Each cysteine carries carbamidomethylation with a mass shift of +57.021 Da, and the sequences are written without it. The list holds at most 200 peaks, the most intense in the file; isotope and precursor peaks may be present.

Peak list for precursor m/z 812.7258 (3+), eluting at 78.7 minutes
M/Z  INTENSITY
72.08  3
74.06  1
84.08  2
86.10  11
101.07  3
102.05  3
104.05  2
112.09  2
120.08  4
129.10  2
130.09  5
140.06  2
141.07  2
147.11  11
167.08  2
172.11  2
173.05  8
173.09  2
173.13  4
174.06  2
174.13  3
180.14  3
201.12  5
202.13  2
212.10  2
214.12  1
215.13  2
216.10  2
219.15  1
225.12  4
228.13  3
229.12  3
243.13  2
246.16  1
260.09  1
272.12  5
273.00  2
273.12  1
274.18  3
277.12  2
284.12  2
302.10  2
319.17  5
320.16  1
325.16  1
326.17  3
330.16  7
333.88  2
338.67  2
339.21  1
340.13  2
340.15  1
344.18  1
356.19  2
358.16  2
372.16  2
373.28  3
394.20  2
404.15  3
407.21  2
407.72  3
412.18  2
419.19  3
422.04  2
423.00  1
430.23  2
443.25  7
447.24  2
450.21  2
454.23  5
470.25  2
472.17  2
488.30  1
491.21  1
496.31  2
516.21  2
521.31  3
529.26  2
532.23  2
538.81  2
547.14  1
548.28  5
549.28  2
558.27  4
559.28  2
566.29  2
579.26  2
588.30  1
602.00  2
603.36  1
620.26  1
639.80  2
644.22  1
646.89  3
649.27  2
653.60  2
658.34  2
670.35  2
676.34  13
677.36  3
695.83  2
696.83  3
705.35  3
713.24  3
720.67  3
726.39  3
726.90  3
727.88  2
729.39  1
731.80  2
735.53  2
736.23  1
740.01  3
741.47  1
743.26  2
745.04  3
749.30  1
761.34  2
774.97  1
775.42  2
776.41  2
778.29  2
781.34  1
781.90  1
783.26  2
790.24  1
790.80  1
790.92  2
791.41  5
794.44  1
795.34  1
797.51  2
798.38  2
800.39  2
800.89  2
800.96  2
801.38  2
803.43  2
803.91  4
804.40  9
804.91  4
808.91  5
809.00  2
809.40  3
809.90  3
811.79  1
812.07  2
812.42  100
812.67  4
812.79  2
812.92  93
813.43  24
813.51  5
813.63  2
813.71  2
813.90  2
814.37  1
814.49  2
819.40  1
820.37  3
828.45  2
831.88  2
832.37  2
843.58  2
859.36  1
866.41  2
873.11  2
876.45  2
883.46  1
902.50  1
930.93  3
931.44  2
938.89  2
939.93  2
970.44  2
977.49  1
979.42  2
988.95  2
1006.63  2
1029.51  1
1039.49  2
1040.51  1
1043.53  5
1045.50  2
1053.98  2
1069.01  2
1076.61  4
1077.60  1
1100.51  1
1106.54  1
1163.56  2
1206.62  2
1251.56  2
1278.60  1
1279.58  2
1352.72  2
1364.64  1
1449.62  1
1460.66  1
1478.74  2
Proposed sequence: SIELDFDPQLDGETTVQTQSGR - almost certain
Molecular formula: C102H162N28O41
Error: +4.2 ppm
Share of listed intensity explained: 19%
Backbone bonds with an ion: 17 of 21
Protein: Respiratory nitrate reductase subunit alpha (narG, I3R9M9)
Assignments:
| m/z | ion |
|---|---|
| 676.34 | y6 |
| 86.10 | immonium L/I |
| 443.25 | b4 |
| 330.16 | b3 |
| 548.28 | y5 |
| 201.12 | b2 |
| 808.91 | y15++ |
| 454.23 | internal DPQL |
| 319.17 | y3 |
| 120.08 | immonium F |
| 173.13 | a2 |
| 558.27 | b5 |
| 705.35 | b6 |
| 72.08 | immonium V |
| 101.07 | immonium Q |
| 820.37 | b7 |
| 102.05 | immonium E |
| 930.93 | y17-H2O++ |
| 800.89 | y15-NH3++ isotope |
| 1045.50 | b9 |
| 338.67 | y6++ |
| 775.42 | y7 |
| 549.28 | y5 isotope |
| 866.41 | y16++ |
| 876.45 | y8 |
| 358.16 | internal ELD |
| 447.24 | y4 |
| 430.23 | internal TTVQ |
| 639.80 | y12++ |
| 1053.98 | y19++ |
| 939.93 | y17++ |
| 776.41 | y7 isotope |
| 1163.56 | y11 |
| 800.39 | y15-NH3++ |
| 988.95 | y18-NH3++ |
| 977.49 | y9 |
| 74.06 | immonium T |
| 491.21 | internal LDFD |
| 1106.54 | y10 |
| 1278.60 | y12 |

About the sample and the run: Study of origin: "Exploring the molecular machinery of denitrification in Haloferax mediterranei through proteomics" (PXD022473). Taxon: Haloferax mediterranei ATCC 33500. The study characterises the membrane proteome of the haloarchaeon Haloferax mediterranei grown anaerobically with nitrate (denitrifying conditions). Membranes were solubilised with Triton X-100 into micelles, which were enriched for denitrification enzymes by two anion-exchange chromatography steps, and the crude extract and eluates were analysed by LC-MS/MS. The protein sample was treated with trypsin for digestion. Fragmentation = CID.